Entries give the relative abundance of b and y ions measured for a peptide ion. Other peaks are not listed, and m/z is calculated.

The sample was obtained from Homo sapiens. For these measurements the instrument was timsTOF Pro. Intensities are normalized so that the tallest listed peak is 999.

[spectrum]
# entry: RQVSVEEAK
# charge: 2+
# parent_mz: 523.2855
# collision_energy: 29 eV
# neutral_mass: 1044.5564
#m/e;RA;assignment
218.150;722;y2
347.193;999;y3
476.235;229;y4
570.336;590;b5
699.378;590;b6
761.404;578;y7
828.421;638;b7
899.458;493;b8

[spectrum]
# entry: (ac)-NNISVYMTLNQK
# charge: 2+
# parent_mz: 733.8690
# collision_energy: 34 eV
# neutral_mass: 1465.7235
#m/e;RA;assignment
389.214;999;y3
502.298;500;y4
603.346;976;y5
734.387;709;y6
897.450;221;y7
1320.625;372;b11

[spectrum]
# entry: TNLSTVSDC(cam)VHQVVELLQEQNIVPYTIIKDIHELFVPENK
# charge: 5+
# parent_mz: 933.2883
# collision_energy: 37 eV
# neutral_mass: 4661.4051
#m/e;RA;assignment
329.182;923;b3
416.214;521;b4
487.251;358;y4
517.262;434;b5
556.790;293;y9 2+
586.320;999;y5
613.332;706;y10 2+
616.330;695;b6
733.388;239;y6
791.435;119;y13 2+
835.396;640;b15 2+
846.472;315;y7
847.977;293;y14 2+
891.938;760;b16 2+
948.480;673;b17 2+
975.515;98;y8
978.420;261;b9
980.033;217;y16 2+
1012.510;98;b18 2+
1028.559;434;y17 2+
1078.094;282;y18 2+
1112.573;369;y9
1134.635;565;y19 2+
1191.657;228;y20 2+
1198.082;586;b21 2+
1254.624;423;b22 2+
1255.686;489;y21 2+
1304.158;510;b23 2+
1320.208;391;y22 2+
1340.684;261;y11
1342.606;250;b12
1384.237;478;y23 2+
1669.785;239;b15

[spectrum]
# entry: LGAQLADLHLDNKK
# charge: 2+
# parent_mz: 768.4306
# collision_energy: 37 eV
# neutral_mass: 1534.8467
#m/e;RA;assignment
370.208;617;b4
483.293;749;b5
504.278;852;y4
554.330;632;b6
617.362;955;y5
669.357;735;b7
754.421;808;y6
782.441;999;b8
867.505;132;y7
919.500;323;b9
982.532;382;y8
1053.569;720;y9
1147.611;500;b11
1166.653;367;y10
1261.654;309;b12
1294.711;250;y11

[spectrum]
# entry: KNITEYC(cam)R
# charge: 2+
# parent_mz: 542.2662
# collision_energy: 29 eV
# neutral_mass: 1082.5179
#m/e;RA;assignment
243.145;373;b2
356.229;240;b3
498.213;486;y3
586.320;60;b5
627.255;373;y4
728.303;999;y5
841.387;639;y6
955.430;426;y7

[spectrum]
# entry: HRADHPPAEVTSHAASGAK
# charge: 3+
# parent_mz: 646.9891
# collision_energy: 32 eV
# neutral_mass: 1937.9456
#m/e;RA;assignment
309.149;636;b5 2+
357.675;555;b6 2+
362.203;585;y4
433.241;545;y5
480.231;363;b4
504.278;363;y6
506.241;484;b9 2+
613.312;999;y13 2+
617.290;827;b5
641.337;373;y7
661.839;454;y14 2+
714.343;565;b6
728.369;414;y8
730.368;202;y15 2+
829.416;404;y9
861.409;293;b17 2+
1057.527;373;y11
1128.564;232;y12
1322.670;101;y14

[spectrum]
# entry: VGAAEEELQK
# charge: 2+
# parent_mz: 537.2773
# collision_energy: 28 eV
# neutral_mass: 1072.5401
#m/e;RA;assignment
228.134;594;b3
299.171;522;b4
428.214;558;b5
517.298;459;y4
646.341;999;y5
775.383;351;y6
846.420;378;y7
917.457;216;y8
974.479;378;y9

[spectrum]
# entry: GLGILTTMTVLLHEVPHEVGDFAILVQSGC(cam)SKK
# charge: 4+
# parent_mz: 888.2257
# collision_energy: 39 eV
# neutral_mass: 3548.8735
#m/e;RA;assignment
228.134;431;b3
341.218;372;b4
454.302;196;b5
522.270;529;y4
555.350;323;b6
666.324;548;y6
740.416;196;b14 2+
794.383;509;y7
869.446;685;y16 2+
893.451;274;y8
986.501;313;y18 2+
1006.535;255;y9
1100.557;519;y20 2+
1119.619;333;y10
1169.086;588;y21 2+
1190.656;519;y11
1216.138;372;b23 2+
1272.680;215;b24 2+
1329.222;294;b25 2+
1331.705;333;y24 2+
1337.725;225;y12
1382.229;999;y25 2+
1452.752;88;y13
1509.773;206;y14

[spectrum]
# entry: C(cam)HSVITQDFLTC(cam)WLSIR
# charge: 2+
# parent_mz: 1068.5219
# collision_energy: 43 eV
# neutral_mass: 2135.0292
#m/e;RA;assignment
298.097;560;b2
375.235;853;y3
488.319;999;y4
597.281;877;b5
1048.561;634;y8

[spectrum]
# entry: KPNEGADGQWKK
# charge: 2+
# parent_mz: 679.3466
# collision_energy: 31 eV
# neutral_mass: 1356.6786
#m/e;RA;assignment
469.241;411;b4
646.367;720;y5
712.326;999;b7
889.453;147;y8
1083.485;264;b10
1132.538;558;y10
1229.591;147;y11

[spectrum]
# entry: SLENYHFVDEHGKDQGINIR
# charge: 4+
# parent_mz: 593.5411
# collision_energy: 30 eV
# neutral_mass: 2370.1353
#m/e;RA;assignment
402.246;661;y3
500.780;940;y9 2+
515.330;970;y4
569.310;691;y10 2+
572.352;367;y5
633.831;896;y11 2+
686.302;646;b11 2+
691.345;411;y12 2+
700.410;779;y6
740.879;132;y13 2+
744.331;176;b6
814.413;382;y14 2+
815.437;543;y7
882.942;999;y15 2+
900.403;676;b15 2+
943.532;485;y8
964.474;367;y16 2+
1000.553;309;y9

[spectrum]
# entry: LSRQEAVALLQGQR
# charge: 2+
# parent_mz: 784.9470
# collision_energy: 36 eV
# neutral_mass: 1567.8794
#m/e;RA;assignment
357.224;416;b3
488.258;328;y4
601.342;467;y5
614.326;314;b5
714.426;474;y6
784.431;66;b7
785.463;999;y7
855.468;248;b8
884.531;66;y8
955.568;656;y9
968.552;131;b9
1084.611;66;y10
1209.695;335;b11
1212.670;80;y11
1394.775;248;b13

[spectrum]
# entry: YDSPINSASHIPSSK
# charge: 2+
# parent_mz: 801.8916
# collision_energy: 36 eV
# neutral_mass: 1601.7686
#m/e;RA;assignment
321.177;388;y3
366.130;435;b3
418.230;999;y4
531.314;881;y5
576.266;458;b5
668.373;435;y6
690.309;306;b6
755.405;881;y7
777.341;400;b7
848.378;540;b8
913.474;306;y9
1027.517;247;y10
1072.469;118;b10
1140.601;411;y11
1185.553;306;b11
1237.654;494;y12
1369.638;212;b13

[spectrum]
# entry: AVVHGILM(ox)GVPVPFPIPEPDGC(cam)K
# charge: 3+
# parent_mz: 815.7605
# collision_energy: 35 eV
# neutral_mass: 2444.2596
#m/e;RA;assignment
345.719;581;b7 2+
401.674;480;y7 2+
419.236;361;b8 2+
447.747;491;b9 2+
497.281;406;b10 2+
506.742;429;y9 2+
545.807;999;b11 2+
576.245;350;y5
577.346;299;b6
580.276;282;y10 2+
595.342;384;b12 2+
628.803;531;y11 2+
690.430;141;b7
726.863;198;y13 2+
802.340;361;y7
837.465;271;b8
894.487;339;b9
915.424;56;y8
993.555;587;b10
1012.477;514;y9
1090.608;124;b11
1159.545;56;y10
1189.676;310;b12
1256.598;361;y11
1355.666;203;y12
1433.797;209;b14
1452.719;243;y13